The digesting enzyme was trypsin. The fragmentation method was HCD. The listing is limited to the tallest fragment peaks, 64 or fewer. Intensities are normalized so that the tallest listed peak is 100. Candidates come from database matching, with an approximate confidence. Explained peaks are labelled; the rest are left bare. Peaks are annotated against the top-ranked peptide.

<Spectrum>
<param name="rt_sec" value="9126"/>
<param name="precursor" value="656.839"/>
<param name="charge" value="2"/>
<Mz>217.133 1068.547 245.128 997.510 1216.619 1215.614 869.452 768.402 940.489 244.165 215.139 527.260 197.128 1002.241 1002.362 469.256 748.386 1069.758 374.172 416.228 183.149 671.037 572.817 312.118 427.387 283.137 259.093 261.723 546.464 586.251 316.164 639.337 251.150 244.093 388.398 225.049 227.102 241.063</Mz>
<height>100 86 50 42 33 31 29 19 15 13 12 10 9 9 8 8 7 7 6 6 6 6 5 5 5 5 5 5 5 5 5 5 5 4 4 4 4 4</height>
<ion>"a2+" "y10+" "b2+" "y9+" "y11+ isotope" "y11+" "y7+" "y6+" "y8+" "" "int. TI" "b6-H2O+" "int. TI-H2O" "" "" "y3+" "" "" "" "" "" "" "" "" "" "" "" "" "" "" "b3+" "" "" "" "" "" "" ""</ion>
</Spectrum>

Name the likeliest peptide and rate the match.
PFAGATIGEFFR
Probability correct: 99%
Runners-up: none found

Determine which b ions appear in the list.
b2 and b3.

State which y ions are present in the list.
y3, y6, y7, y8, y9, y10 and y11.

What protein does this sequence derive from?
ATP synthase subunit alpha (atpA, Q8KAW8), residues 241 to 252.

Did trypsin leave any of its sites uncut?
No site was missed.